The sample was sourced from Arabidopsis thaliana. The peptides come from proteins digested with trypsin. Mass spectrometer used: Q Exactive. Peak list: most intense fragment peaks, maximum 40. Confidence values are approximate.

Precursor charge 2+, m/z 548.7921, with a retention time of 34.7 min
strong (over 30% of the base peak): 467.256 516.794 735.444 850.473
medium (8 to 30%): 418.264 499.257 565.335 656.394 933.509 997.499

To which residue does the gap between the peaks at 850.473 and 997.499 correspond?
A residue mass of 147.035, that of methionine (M) with oxidation, matches the observed gap of 147.026.

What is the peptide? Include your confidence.
1. VM(+15.99)DGLFSLAK (0.99)

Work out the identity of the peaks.
- y8, 850.473
- y7, 735.444
- precursor-CH4SO 2+, 516.794
- y9-CH4SO 2+, 467.256
- y5, 565.335
- y9, 997.499
- y4, 418.264
- y9-CH4SO, 933.509
- y9 2+, 499.257

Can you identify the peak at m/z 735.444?
The m/z 735.444 peak is y7, meaning the last 7 residues (GLFSLAK), charge 1+.

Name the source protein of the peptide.
Organellar oligopeptidase A, chloroplastic/mitochondrial (OOP, Q94AM1), residues 459 to 468 (other genes whose proteins hold it: 3).

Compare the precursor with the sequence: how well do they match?
Expected m/z 548.7890; deviation +5.7 ppm.

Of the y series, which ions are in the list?
y4, y5, y7, y8 and y9.